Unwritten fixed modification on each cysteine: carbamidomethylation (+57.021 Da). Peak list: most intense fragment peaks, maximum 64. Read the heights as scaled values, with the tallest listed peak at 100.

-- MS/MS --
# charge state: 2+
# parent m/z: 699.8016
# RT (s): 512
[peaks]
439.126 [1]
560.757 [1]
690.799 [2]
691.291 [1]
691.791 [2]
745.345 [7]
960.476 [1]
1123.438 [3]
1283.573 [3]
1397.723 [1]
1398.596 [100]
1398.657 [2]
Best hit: DYCSKPEGADTR (confidence 90%)
Modifications: only the fixed ones | Elemental formula: C56H87N17O23S | Residues whose order the peaks leave open: S4-K5, P6-D10, T11-R12
Fragment assignments:
- y7, 745.35
- y9, 960.48
- y10^2, 560.76
- y11, 1283.57
- b3, 439.13
- b10, 1123.44
- parent-H2O^2, 690.80
- parent-NH3^2, 691.29
- parent, 1398.60

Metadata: The sample: organism: Oncorhynchus mykiss. Peptides were produced with trypsin as the protease. The peptides were measured on timsTOF Pro.